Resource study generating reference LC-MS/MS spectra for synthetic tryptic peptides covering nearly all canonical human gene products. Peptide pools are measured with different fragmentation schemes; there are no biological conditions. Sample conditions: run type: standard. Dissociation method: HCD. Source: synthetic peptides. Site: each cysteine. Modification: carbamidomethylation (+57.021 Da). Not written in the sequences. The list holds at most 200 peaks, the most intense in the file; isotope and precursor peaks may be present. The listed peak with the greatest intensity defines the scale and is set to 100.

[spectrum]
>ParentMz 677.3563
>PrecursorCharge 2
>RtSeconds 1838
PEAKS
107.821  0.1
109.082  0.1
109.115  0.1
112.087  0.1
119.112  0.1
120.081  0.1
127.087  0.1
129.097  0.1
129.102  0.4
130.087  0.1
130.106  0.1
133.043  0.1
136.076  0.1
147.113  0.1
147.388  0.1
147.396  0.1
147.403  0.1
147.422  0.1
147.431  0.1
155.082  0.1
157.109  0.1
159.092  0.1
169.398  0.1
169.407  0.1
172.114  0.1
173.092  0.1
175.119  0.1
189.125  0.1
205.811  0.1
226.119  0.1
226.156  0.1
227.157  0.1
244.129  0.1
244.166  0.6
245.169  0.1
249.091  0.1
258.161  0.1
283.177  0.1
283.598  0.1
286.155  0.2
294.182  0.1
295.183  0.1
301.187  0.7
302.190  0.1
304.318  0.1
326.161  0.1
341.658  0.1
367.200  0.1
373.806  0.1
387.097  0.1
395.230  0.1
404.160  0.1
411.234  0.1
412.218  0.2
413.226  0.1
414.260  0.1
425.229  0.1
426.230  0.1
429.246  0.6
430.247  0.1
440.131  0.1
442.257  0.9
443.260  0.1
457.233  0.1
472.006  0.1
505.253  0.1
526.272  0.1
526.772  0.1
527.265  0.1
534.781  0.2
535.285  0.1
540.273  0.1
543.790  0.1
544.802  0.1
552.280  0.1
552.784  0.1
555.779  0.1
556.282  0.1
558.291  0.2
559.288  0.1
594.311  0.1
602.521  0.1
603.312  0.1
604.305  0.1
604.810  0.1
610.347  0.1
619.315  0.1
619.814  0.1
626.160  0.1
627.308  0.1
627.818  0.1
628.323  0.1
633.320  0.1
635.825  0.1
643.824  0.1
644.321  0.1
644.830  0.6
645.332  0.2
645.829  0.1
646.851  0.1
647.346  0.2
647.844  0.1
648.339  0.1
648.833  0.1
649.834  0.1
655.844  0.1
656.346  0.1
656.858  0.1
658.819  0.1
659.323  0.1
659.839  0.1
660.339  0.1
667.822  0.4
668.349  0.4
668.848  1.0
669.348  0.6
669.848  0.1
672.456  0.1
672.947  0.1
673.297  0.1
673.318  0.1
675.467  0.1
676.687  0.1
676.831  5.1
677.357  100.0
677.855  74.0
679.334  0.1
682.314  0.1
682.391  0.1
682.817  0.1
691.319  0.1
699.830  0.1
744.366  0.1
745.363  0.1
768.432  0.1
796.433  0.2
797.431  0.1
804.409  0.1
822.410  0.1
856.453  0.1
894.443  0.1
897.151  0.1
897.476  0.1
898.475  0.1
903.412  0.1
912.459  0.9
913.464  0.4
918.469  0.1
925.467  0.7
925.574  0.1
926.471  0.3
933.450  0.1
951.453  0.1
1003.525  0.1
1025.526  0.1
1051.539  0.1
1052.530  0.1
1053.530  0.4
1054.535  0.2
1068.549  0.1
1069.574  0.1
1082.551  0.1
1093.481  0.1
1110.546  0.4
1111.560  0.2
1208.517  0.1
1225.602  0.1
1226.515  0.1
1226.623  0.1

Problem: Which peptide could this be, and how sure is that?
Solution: VWRPAWEQGPK
Chance of being right: 99%

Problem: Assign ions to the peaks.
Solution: 112.087 is Imm-R-NH3, 127.087 is GP-CO internal, 129.102 is y1-H2O, 130.087 is y1-NH3, 130.106 is y1-H2O isotope, 147.113 is y1, 155.082 is GP internal, 159.092 is Imm-W, 226.156 is y2-H2O, 227.157 is y2-H2O isotope, 244.166 is y2, 245.169 is y2 isotope, 258.161 is a2, 283.177 is y3-H2O, 286.155 is b2, 301.187 is y3, 302.190 is y3 isotope, 411.234 is y4-H2O, 412.218 is y4-NH3, 413.226 is y4-NH3 isotope, 414.260 is a3, 425.229 is b3-NH3, 426.230 is b3-NH3 isotope, 429.246 is y4, 430.247 is y4 isotope, 442.257 is b3, 443.260 is b3 isotope, 526.272 is y9-NH3^2, 526.772 is y9-NH3^2 isotope, 527.265 is b8^2, 534.781 is y9^2, 535.285 is y9^2 isotope, 540.273 is y5-H2O, 555.779 is b9^2, 556.282 is b9^2 isotope, 558.291 is y5, 604.305 is b10^2, 604.810 is b10^2 isotope, 610.347 is b5, 619.315 is y10-NH3^2, 619.814 is y10-NH3^2 isotope, 627.818 is y10^2, 628.323 is y10^2 isotope, 668.349 is precursor-H2O^2, 668.848 is precursor-NH3^2, 669.348 is precursor-NH3^2 isotope, 669.848 is precursor-NH3^2 2nd isotope, 677.357 is precursor^2, 677.855 is precursor^2 isotope, 744.366 is y6, 745.363 is y6 isotope, 768.432 is a6, 796.433 is b6, 797.431 is b6 isotope, 894.443 is y8-H2O, 897.476 is a7, 898.475 is a7 isotope, 912.459 is y8, 913.464 is y8 isotope, 925.467 is b7, 926.471 is b7 isotope, 1025.526 is a8, 1051.539 is y9-NH3, 1053.530 is b8, 1054.535 is b8 isotope, 1068.549 is y9, 1082.551 is a9, 1110.546 is b9

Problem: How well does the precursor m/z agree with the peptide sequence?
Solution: Calculated m/z 677.3568 implies an error of -0.7 ppm.